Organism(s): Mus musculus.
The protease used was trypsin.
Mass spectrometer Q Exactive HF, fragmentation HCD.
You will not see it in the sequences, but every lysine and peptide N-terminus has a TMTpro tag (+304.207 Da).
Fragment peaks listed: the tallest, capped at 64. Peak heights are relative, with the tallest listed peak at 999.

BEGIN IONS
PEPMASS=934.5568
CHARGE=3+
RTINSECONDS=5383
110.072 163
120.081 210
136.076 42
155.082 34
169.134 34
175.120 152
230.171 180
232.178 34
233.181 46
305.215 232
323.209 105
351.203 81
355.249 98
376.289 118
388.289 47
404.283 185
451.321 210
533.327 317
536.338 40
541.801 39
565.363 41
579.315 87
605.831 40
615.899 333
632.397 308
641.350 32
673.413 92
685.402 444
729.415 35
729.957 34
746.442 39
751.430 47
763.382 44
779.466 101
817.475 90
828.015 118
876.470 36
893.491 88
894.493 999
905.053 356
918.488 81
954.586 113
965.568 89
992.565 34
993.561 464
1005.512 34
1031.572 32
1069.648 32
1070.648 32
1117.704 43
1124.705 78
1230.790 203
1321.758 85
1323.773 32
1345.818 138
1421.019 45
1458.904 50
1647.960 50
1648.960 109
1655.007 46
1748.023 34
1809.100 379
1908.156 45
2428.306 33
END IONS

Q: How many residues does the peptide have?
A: The peptide has 20 residues.

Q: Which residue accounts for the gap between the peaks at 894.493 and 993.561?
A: A difference of 99.068 is observed; it matches valine (V), residue mass 99.068.

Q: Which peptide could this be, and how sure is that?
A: VEVFDVPGPVLDLKPVVTNR, probability 0.99

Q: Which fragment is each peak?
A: 120.08 -> immonium F | 155.08 -> internal PG | 175.12 -> y(1) | 305.22 -> tag ion | 351.20 -> internal VPGP | 376.29 -> a(1) | 404.28 -> b(1) | 533.33 -> b(2) | 579.32 -> internal PGPVLD | 615.90 -> y(8) 2+ | 632.40 -> b(3) | 673.41 -> y(9) 2+ | 685.40 -> y(6) | 729.96 -> y(10) 2+ | 779.47 -> b(4) | 828.02 -> y(12) 2+ | 894.49 -> b(5) | 905.05 -> y(14) 2+ | 954.59 -> y(15) 2+ | 965.57 -> a(6) | 993.56 -> b(6) | 1117.70 -> y(7) | 1230.79 -> y(8) | 1345.82 -> y(9) | 1458.90 -> y(10) | 1809.10 -> y(14) | 1908.16 -> y(15)